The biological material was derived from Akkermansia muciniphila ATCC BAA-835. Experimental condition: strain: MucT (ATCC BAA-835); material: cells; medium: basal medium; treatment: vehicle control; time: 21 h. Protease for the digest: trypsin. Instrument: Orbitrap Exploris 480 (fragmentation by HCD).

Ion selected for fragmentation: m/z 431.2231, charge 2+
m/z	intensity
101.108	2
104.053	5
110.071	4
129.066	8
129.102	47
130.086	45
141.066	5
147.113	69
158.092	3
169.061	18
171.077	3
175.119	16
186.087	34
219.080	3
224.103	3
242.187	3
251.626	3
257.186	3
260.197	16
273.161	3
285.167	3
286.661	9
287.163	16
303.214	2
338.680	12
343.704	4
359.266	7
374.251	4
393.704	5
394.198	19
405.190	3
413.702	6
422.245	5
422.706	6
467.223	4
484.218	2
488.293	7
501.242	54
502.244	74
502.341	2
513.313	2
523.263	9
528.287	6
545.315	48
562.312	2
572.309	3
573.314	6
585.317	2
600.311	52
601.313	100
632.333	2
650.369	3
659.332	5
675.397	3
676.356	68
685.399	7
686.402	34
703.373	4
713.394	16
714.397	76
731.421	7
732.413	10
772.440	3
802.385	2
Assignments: 101.11 = imm K; 104.05 = imm M; 158.09 = a2; 169.06 = b2-NH3; 175.12 = y1; 186.09 = b2; 273.16 = y5(2+); 303.21 = y2; 338.68 = y6(2+); 374.25 = y3; 394.20 = y7-NH3(2+); 422.71 = precursor-NH3(2+); 488.29 = y4; 528.29 = y5-NH3; 545.32 = y5; 659.33 = y6-NH3; 676.36 = y6
Best candidate: GQMGNAKR
Estimated confidence: 99%
Precursor mass error: +3.5 ppm
Share of listed intensity explained: 26%
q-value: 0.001
Protein: Large ribosomal subunit protein uL3 (rplC, B2UMU0)
Protein positions: 165-172
Organism: Akkermansia muciniphila
Observed mass: 860.432 Da
Cleavage: one end was not made by the enzyme